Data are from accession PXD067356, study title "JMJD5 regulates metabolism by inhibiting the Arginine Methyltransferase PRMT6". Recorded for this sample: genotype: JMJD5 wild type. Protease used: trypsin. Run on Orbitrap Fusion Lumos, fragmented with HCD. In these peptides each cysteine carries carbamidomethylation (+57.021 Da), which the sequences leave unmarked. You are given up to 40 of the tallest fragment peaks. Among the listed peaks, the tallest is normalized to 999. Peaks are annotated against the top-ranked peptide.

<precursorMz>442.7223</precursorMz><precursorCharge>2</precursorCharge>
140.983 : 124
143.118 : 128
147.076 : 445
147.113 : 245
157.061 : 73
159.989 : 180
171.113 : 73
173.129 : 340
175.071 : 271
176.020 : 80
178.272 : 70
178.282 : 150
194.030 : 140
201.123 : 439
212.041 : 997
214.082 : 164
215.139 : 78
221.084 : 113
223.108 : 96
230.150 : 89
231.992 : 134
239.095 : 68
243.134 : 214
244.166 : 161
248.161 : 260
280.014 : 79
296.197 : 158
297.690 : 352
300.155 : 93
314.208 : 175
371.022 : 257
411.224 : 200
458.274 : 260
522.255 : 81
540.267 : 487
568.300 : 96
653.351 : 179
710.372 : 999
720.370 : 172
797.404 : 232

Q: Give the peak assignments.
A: internal-GI-CO at 143.118 | a2 at 147.076 | y1 at 147.113 | b2-H2O at 157.061 | internal-GI at 171.113 | b2 at 175.071 | b3-H2O at 214.082 | internal-IE-CO at 215.139 | y2-H2O at 230.150 | internal-IE at 243.134 | y2 at 248.161 | internal-GIE at 300.155 | y3 at 411.224 | y4-H2O at 522.255 | y4 at 540.267 | y5 at 653.351 | y6 at 710.372 | y7 at 797.404

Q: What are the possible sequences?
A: SSGIEYTK
How sure: confident, 99%

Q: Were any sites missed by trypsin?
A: No missed sites.

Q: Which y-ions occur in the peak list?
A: y1, y2, y3, y4, y5, y6 and y7.

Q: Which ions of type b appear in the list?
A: b2.